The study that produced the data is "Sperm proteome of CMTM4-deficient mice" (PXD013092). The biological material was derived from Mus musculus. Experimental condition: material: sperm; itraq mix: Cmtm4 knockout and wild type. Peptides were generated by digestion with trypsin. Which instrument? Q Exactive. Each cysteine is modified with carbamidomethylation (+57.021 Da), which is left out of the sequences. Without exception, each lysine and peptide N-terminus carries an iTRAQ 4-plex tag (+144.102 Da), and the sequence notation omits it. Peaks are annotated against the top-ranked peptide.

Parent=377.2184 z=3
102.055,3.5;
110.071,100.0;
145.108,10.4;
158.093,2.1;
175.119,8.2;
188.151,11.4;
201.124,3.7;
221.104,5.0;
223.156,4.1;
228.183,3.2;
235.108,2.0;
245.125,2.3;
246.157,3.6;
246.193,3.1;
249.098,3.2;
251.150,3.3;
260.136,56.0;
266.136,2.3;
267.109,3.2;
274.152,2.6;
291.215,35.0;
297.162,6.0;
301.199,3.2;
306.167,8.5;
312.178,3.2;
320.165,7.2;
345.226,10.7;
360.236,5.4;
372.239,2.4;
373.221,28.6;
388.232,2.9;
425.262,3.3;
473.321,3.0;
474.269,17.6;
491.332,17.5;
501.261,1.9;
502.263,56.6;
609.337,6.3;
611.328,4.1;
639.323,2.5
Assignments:
ion	m/z
E immonium	102.055
H immonium	110.071
whole tag	145.108
internal LS	201.124
internal HL-CO	223.156
internal EH-H2O	249.098
internal HL	251.150
b1	260.136
internal EH	267.109
y1	291.215
b4++	320.165
a2	345.226
y2-H2O	360.236
b2	373.221
y3-H2O	473.321
a3	474.269
y3	491.332
b3	502.263
a4	611.328
b4	639.323
Possible peptides:
1) DLEHLSK	95%
Molecular formula: C44[13C]6H84N12[15N]2O15; Error: -4.3 ppm; Cleavages seen: 5 of 6; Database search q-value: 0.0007; From protein: Protein disulfide-isomerase A4 (Pdia4, P08003); Organism: Mus musculus; Observed mass: 1128.633 Da